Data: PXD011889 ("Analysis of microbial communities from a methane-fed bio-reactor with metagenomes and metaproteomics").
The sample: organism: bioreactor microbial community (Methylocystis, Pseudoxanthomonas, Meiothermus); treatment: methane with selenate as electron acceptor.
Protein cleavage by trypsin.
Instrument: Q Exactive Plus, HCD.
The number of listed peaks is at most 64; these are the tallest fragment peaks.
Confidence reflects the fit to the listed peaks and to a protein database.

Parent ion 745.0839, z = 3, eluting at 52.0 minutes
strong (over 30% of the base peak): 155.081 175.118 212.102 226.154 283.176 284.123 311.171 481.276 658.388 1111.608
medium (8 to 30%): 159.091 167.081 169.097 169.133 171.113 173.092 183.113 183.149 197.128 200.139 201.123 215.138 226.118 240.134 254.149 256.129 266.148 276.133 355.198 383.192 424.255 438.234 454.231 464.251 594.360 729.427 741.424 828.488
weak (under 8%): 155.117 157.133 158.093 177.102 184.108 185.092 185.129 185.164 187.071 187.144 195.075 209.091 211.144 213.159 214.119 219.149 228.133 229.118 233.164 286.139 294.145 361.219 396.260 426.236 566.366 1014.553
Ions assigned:
y1: 175.118
y3: 361.219
y6: 658.388
y7: 729.427
y8: 828.488
y10: 1014.553
y11: 1111.608
b1: 155.081
b2: 212.102
b3: 311.171
b4: 424.255
b5: 481.276
b6: 594.360
b7: 741.424
y1-NH3: 158.093
b2-NH3: 195.075
b3-NH3: 294.145
b5-NH3: 464.251
a2: 184.108
a3: 283.176
a4: 396.260
a6: 566.366
int. PS-H2O: 167.081
int. AP: 169.097
int. VP-CO: 169.133
int. IG: 171.113
int. SL-H2O: 183.113
int. PS: 185.092
int. VI-CO: 185.164
int. GE: 187.071
int. VP: 197.128
int. SL: 201.123
int. VI: 213.159
int. QP: 226.118
int. EV: 229.118
int. PGV: 254.149
int. APS: 256.129
int. FQ: 276.133
int. PGE: 284.123
int. GEV: 286.139
int. VAPS: 355.198
int. VPGE: 383.192
int. PGEVA: 454.231
Proposed sequence: (+26.02)-QGVIGLFQPGVPGEVAPSLSVR, probability 90%
PTMs: an acetaldehyde adduct on the N-terminus | Monoisotopic mass: 2232.2267 Da | Precursor error: +1.4 ppm | Bond coverage: 14 of 21 | Neutral mass: 2232.230 Da | Residues the ladder does not order: Q8-V11, G13-E14, P17-L19, S20-V21